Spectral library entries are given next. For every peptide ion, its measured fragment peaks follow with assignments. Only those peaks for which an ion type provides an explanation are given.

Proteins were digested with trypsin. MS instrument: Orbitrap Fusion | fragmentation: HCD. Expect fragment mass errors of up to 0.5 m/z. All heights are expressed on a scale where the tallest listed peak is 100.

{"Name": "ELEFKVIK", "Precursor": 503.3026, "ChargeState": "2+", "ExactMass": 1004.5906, "ions": {"120.25": [10, "imm(F)"],"129.24": [50, "y1-H2O"],"147.17": [54, "y1"],"215.23": [79, "a2"],"225.19": [16, "b2-H2O"],"243.23": [18, "b2"],"260.24": [22, "y2"],"317.86": [7, "y5 2+"],"341.29": [6, "y3-H2O"],"354.17": [14, "b3-H2O"],"359.34": [16, "y3"],"438.94": [17, "y7 2+"],"487.35": [20, "y4"],"494.43": [100, "prec-H2O 2+"],"501.21": [7, "b4-H2O"],"617.35": [12, "y5-NH3"],"618.28": [5, "y5-NH3 M+1"],"629.30": [6, "b5-H2O"],"634.38": [40, "y5"],"635.36": [11, "y5 M+1"],"728.36": [28, "b6-H2O"],"745.44": [9, "y6-H2O"],"746.36": [10, "b6"],"763.45": [55, "y6"],"764.41": [16, "y6 M+1"],"841.41": [10, "b7-H2O"],"859.37": [5, "b7"],"876.49": [6, "y7"],"877.41": [2, "y7 M+1"]}}
Chance of being right: 0.99

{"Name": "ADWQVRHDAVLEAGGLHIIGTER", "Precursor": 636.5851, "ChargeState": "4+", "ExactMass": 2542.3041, "ions": {"158.96": [71, "imm(W)"],"175.09": [24, "y1"],"187.11": [26, "b2"],"251.26": [8, "b4 2+"],"413.71": [14, "y7 2+"],"447.25": [15, "b7 2+"],"462.25": [39, "y4"],"504.89": [65, "b8 2+"],"540.23": [77, "b9 2+"],"562.41": [58, "y11 2+"],"575.34": [100, "y5"],"589.76": [45, "b10 2+"],"626.93": [49, "y12 2+"],"683.47": [72, "y13 2+"],"688.31": [66, "y6"],"710.84": [35, "b12 2+"],"733.08": [53, "y14 2+"],"746.32": [28, "b13 2+"],"786.64": [35, "y21 3+"],"803.33": [31, "b15 2+"],"825.44": [45, "y7"],"826.42": [18, "y7 M+1"],"859.99": [30, "b16 2+"],"928.29": [8, "b17 2+"],"1052.46": [13, "y10"],"1079.52": [9, "b9"],"1123.58": [12, "y11"],"1160.53": [5, "b10-H2O"],"1178.48": [9, "b10"],"1252.75": [7, "y12"]}}
Chance of being right: 0.99